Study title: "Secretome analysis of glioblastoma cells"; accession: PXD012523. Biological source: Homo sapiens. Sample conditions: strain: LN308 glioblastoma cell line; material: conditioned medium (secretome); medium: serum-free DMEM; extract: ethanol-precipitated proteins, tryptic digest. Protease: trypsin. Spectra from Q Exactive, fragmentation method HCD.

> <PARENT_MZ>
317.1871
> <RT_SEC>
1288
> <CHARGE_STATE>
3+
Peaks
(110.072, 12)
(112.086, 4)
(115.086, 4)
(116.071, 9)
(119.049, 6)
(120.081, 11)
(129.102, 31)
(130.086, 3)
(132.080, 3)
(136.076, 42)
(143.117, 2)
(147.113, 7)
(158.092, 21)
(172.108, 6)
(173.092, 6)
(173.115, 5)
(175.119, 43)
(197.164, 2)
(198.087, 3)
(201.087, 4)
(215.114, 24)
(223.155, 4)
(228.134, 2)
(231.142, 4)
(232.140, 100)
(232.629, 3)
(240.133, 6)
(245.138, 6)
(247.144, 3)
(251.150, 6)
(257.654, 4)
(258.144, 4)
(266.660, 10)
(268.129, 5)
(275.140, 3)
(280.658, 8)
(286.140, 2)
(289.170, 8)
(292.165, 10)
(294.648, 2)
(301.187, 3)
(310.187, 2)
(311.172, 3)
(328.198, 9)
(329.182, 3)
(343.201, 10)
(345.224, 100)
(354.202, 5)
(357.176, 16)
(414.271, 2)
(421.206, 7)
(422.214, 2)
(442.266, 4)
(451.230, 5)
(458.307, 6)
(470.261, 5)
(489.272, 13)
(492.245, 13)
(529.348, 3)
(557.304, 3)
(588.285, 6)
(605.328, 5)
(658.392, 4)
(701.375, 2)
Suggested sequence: YKEALLGR (prob. 98%)
Mods: none; Elemental formula: C43H72N12O12; Calculated mass: 948.5393 Da; Mass error: +0.2 ppm; Bonds covered: 6 of 7; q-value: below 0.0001; From protein: Rho GDP-dissociation inhibitor 1 (ARHGDIA, P52565); Observed mass: 948.539 Da; Residues whose order the peaks leave open: Y1-K2
Peak labels: 175.12 y1+ | 232.14 y2+ | 345.22 y3+ | 173.12 y3++ | 458.31 y4+ | 529.35 y5+ | 658.39 y6+ | 292.17 b2+ | 421.21 b3+ | 492.25 b4+ | 605.33 b5+ | 158.09 y1-NH3+ | 215.11 y2-NH3+ | 328.20 y3-NH3+ | 275.14 b2-NH3+ | 173.09 internal EA-CO | 201.09 internal EA | 240.13 internal KE-H2O | 258.14 internal KE | 311.17 internal KEA-H2O | 329.18 internal KEA | 442.27 internal KEAL | 112.09 imm(R-NH3) | 136.08 imm(Y)